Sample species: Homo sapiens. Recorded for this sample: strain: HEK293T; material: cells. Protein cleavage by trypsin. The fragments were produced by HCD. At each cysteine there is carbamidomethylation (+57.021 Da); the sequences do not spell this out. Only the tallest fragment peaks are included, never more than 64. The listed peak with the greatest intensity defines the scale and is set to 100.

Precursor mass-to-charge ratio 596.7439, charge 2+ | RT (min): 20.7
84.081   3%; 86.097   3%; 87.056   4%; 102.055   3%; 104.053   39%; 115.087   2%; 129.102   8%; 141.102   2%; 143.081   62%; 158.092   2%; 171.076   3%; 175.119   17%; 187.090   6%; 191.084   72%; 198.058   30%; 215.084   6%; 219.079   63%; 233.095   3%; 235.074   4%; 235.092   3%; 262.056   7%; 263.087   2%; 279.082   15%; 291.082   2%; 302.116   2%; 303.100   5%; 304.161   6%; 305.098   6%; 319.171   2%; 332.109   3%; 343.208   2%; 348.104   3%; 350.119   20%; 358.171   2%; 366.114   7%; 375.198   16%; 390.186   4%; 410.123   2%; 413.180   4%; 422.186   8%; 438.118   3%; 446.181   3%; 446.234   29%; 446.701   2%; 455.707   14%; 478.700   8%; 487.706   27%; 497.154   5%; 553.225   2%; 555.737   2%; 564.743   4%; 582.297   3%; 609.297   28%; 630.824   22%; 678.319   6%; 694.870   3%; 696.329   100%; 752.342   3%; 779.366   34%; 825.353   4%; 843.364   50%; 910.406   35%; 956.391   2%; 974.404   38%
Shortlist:
1. SMMM[Oxidation]SYAAER - very strong
PTMs: oxidation on M4 | Error: +0.8 ppm | Backbone bonds with an ion: 9 of 9 | Source protein: Protein SON (SON, P18583) | Residues: 998-1007 | Taxon: Homo sapiens | Neutral mass: 1191.473 Da | Residues whose order the peaks leave open: none
Peak annotations: 102.055 imm. E, 104.053 imm. M, 115.087 int(AA-CO), 143.081 int(AA), 158.092 y1-NH3, 175.119 y1, 191.084 a2, 219.079 b2, 235.074 int(M[Oxidation]S), 235.092 int(MM-CO), 263.087 int(MM), 279.082 int(MM[Oxidation]), 304.161 y2, 332.109 b3-H2O, 348.104 int(MM[Oxidation]S-H2O), 350.119 b3, 358.171 y3-NH3, 366.114 int(MM[Oxidation]S), 375.198 y3, 390.186 y7-CH4SO^2, 410.123 int(MMM[Oxidation]), 413.180 y7-H2O^2, 422.186 y7^2, 446.234 y4, 455.707 y8-CH4SO^2, 478.700 y8-H2O^2, 487.706 y8^2, 497.154 b4, 553.225 y9^2, 564.743 precursor-CH4SO^2, 609.297 y5, 678.319 y6-H2O, 696.329 y6, 779.366 y7-CH4SO, 825.353 y7-H2O, 843.364 y7, 910.406 y8-CH4SO, 956.391 y8-H2O, 974.404 y8